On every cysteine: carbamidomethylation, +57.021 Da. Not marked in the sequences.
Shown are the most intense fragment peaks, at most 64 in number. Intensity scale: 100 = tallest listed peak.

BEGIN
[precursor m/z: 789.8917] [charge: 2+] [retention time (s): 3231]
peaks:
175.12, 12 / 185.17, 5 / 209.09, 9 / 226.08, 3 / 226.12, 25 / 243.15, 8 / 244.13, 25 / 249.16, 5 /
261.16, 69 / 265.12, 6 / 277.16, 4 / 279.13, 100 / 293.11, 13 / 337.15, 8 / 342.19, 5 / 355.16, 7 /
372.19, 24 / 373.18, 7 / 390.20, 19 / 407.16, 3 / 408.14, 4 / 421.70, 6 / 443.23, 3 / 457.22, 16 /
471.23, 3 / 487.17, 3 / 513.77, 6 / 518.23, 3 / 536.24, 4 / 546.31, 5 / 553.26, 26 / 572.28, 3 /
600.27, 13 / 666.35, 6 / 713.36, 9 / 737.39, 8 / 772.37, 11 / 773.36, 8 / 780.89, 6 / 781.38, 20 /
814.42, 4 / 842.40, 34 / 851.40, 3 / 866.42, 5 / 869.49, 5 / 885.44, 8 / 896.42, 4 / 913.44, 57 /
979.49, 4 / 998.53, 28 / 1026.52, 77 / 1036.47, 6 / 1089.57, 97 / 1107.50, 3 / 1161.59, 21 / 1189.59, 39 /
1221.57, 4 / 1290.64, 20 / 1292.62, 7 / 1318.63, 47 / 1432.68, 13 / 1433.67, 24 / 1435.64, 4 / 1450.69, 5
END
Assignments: y2-H2O 243.15 | y2-NH3 244.13 | int(LY-CO) 249.16 | y2 261.16 | int(YE-CO) 265.12 | int(LY) 277.16 | int(YE) 293.11 | b3 342.19 | y3-H2O 372.19 | y3-NH3 373.18 | y3 390.20 | int(YEN) 407.16 | b7²⁺ 421.70 | b8²⁺ 457.22 | b4 471.23 | b9²⁺ 513.77 | y4-NH3 536.24 | y4 553.26 | a5 572.28 | b5 600.27 | y5 666.35 | b6 713.36 | y6 737.39 | precursor-H2O²⁺ 780.89 | precursor-NH3²⁺ 781.38 | b7 842.40 | y7 866.42 | a8 885.44 | b8-NH3 896.42 | b8 913.44 | a9 998.53 | b9 1026.52 | a10 1161.59 | b10 1189.59 | a11 1290.64 | b11 1318.63 | b12 1432.68
Sequence: ANREEIEALYENK
Estimated probability: 99%
Modified residues: none
Formula: C67H107N19O25
Error: +0.2 ppm
Intensity explained: 64%
Cleavages seen: 10 of 12
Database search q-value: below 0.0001
From protein: Lamin Dm0 (101743323, A0A8R1WPW6)
Position in protein: 287-299
Measured neutral mass: 1577.769 Da

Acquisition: In terms of species, the sample is from Bombyx mori. The sample: material: whole animal; time: pupa, day 3 post-pupation; stage: pupa. Enzyme used for proteolysis: trypsin. Fragment spectra were generated by HCD and measured on Orbitrap Exploris 480.